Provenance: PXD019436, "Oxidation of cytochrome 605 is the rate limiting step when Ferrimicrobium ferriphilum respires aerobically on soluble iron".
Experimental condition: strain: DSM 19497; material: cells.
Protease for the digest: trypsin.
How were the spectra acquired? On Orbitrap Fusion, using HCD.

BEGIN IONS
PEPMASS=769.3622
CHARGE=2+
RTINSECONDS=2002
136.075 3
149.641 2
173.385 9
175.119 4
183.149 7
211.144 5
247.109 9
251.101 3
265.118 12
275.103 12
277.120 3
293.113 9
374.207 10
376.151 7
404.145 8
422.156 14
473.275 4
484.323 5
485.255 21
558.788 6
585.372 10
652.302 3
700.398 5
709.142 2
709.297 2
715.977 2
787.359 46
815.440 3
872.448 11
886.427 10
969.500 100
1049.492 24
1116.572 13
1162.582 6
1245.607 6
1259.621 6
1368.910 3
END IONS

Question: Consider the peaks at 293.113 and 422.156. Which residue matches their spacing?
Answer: Taking the difference yields 129.043, in agreement with glutamate (E), residue mass 129.043.

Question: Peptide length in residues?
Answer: Residues: 13.

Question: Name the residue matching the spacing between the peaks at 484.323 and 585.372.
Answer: The spacing comes out at 101.049. That corresponds to threonine (T), residue mass 101.048.

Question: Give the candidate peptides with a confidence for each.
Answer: {"EYEFPGDDTPIVR": 0.99}

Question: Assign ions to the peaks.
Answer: imm. Y = 136.08 | y1 = 175.12 | internal PI-CO = 183.15 | internal PI = 211.14 | a2 = 265.12 | b2-H2O = 275.10 | internal EF = 277.12 | b2 = 293.11 | b3-H2O = 404.15 | b3 = 422.16 | y4 = 484.32 | y9++ = 485.26 | y10++ = 558.79 | y5 = 585.37 | y6 = 700.40 | y8 = 872.45 | y9 = 969.50 | y10 = 1116.57 | y11 = 1245.61

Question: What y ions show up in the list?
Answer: y1, y4, y5, y6, y8, y9, y10 and y11.

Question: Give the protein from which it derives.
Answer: Elongation factor Tu (tuf, A0A0D8FWX0), residues 161 to 173.